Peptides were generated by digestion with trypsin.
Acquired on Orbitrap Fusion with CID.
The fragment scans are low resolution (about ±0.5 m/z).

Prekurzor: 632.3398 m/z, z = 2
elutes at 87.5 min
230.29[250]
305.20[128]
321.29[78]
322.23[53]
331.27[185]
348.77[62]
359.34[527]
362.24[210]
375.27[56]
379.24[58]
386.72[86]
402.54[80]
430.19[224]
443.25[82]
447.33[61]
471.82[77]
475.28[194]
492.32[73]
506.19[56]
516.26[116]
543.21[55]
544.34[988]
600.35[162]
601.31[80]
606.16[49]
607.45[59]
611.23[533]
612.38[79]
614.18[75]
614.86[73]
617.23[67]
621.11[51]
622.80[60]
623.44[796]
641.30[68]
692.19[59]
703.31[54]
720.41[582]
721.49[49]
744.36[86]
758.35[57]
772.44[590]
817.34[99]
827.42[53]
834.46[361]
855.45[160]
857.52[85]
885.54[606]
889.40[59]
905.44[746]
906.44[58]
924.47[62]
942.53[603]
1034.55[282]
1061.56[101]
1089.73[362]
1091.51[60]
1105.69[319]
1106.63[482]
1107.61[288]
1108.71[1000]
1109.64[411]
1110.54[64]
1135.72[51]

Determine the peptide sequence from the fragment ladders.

The neutral mass of the precursor (m/z 632.3398, 2+) is 1262.665 Da.

y ladder as read from the C-terminus, with water plus a proton (19.018) as the base:
y2 322.23: +303.21 = a gap that could be F + R, or M(+15.99) + R
y3 379.24: +57.01 = G
y4 492.32: +113.08 = L/I
y6 720.41: +228.09 = a gap that could be D + L/I, or E + V, or M + P, or N + N
y7 834.46: +114.05 = N
y8 905.44: +70.98 = A
From: last y ion; to: whole peptide (MH+); difference: 358.23 = E with the terminal +229.16

From the N-terminus, the b series, with one proton (1.007) as its origin:
b1 359.34: +358.33 = E with the terminal +229.16
b2 430.19: +70.85 = A
b3 544.34: +114.15 = N
b4 641.30: +96.96 = P
b5 772.44: +131.14 = M
b6 885.54: +113.10 = L/I
b7 942.53: +56.99 = G
b8 1089.73: +147.20 = F
Remaining mass between the last b ion and MH+ - H2O: 155.93 = R

Sequence matched: [TMT6plex]-EANPMLGFR (theoretical mass 1262.664 Da). Note that the steps do not separate L from I.

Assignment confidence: very high
Interpreted peaks:
| m/z | ion |
|---|---|
| 305.20 | y2-NH3 |
| 322.23 | y2 |
| 331.27 | a1 |
| 359.34 | b1 |
| 362.24 | y3-NH3 |
| 379.24 | y3 |
| 430.19 | b2 |
| 475.28 | y4-NH3 |
| 492.32 | y4 |
| 516.26 | a3 |
| 544.34 | b3 |
| 641.30 | b4 |
| 703.31 | y6-NH3 |
| 720.41 | y6 |
| 721.49 | y6 13C |
| 772.44 | b5 |
| 834.46 | y7 |
| 857.52 | a6 |
| 885.54 | b6 |
| 905.44 | y8 |
| 906.44 | y8 13C |
| 924.47 | b7-H2O |
| 942.53 | b7 |
| 1061.56 | a8 |
| 1089.73 | b8 |